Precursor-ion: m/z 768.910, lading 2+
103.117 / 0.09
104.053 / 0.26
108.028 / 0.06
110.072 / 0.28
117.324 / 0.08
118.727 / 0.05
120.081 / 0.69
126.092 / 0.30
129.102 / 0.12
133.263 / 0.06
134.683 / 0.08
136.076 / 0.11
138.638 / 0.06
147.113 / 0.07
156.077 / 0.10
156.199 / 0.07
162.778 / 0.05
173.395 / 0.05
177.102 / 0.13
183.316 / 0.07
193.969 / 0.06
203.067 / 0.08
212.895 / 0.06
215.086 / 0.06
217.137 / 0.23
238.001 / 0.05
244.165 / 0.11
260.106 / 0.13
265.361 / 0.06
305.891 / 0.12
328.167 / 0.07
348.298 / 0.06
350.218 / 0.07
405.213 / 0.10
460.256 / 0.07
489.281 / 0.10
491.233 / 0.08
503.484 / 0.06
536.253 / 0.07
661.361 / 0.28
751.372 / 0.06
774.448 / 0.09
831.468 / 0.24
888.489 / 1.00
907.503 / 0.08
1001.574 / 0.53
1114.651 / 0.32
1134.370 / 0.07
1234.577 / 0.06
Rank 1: GAMYLLGGLTAGGVTR
Assignment confidence: 90%
Other candidates: none
Mods: none; Calculated mass: 1535.8130 Da; Bonds covered: 8 of 15; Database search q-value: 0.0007; Protein match: Multiple epidermal growth factor-like domains protein 8 (MEGF8, Q7Z7M0); Protein's organism: Homo sapiens; Precursor neutral mass: 1535.805 Da
What each peak is: 489.281 is y_5+, 661.361 is y_7+ +TA, 774.448 is y_8+ +L, 831.468 is y_9+ +G, 888.489 is y_10+ +G, 1001.574 is y_11+ +L, 1114.651 is y_12+ +L, 260.106 is b_3+ +GAM, 536.253 is b_5+ +YL, 104.053 is immonium M, 136.076 is immonium Y

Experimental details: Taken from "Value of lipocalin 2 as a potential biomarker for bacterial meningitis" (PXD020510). The sample is from Homo sapiens. Conditions of this sample: material: cerebrospinal fluid. The peptides result from digestion with trypsin. Which instrument? Q Exactive HF.